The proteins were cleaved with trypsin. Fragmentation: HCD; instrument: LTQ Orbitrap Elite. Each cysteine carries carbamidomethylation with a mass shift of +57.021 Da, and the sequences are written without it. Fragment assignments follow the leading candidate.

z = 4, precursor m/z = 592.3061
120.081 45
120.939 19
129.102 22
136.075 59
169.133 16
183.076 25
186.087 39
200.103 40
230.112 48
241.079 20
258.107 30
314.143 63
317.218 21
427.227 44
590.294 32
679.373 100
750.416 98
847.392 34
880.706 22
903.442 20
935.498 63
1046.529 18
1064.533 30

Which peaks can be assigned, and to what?
317.218 [y3 +GLK], 679.373 [y6 +SFQ], 750.416 [y7 +A], 935.498 [y9 +GQ], 1064.533 [y10 +E], 200.103 [b2 +AQ], 314.143 [b3 +N], 427.227 [b4 +L], 590.294 [b5 +Y], 847.392 [b7 +QE], 129.102 [y1-H2O], 1046.529 [y10-H2O], 183.076 [b2-NH3], 186.087 [internal-GQ], 230.112 [internal-TQ], 258.107 [internal-QE], 120.081 [Imm-F], 136.075 [Imm-Y]

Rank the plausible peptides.
AQNLYQELLTQEGQASFQGLK
Posterior probability: 99%
Other possibilities: n/a

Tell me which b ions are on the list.
b2, b3, b4, b5 and b7.